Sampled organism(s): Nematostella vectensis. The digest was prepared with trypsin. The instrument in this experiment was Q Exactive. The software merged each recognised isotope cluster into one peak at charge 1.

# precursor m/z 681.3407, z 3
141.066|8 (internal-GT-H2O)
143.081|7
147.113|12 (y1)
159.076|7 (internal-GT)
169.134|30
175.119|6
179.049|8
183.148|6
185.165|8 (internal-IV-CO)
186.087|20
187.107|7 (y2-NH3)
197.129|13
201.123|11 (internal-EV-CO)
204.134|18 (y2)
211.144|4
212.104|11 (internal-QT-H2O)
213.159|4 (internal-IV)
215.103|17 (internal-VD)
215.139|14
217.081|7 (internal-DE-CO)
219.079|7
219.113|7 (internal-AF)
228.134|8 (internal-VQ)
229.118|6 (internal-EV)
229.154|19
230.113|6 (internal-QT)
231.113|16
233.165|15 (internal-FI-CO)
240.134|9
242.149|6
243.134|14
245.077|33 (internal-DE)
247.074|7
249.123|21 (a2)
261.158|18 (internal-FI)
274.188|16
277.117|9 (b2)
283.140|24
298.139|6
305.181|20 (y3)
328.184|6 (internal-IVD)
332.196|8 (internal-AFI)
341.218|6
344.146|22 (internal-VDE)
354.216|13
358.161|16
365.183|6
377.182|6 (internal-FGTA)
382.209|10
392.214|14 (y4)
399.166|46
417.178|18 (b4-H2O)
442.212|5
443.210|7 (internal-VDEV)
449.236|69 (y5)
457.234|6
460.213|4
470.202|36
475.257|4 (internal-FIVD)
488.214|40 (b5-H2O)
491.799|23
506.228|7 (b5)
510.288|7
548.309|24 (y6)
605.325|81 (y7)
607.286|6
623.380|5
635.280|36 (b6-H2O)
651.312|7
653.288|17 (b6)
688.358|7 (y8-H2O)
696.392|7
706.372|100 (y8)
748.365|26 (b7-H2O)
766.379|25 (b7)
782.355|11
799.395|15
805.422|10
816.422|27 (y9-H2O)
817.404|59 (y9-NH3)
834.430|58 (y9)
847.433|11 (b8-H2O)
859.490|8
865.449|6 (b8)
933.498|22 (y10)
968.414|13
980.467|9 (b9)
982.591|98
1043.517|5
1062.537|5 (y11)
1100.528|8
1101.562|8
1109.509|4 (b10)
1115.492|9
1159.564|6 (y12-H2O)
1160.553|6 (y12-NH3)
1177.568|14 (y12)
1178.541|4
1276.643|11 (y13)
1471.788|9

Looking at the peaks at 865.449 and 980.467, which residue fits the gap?
The spacing comes out at 115.018. That corresponds to aspartate (D), residue mass 115.027.

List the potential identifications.
EFGTAFIVDEVQTGVGSTGK (confidence 99%)

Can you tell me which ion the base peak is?
The peak at m/z 706.372 is assigned to y8, which represents the last 8 residues (TGVGSTGK), charge 1+.

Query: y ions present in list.
y1, y2, y3, y4, y5, y6, y7, y8, y9, y10, y11, y12 and y13.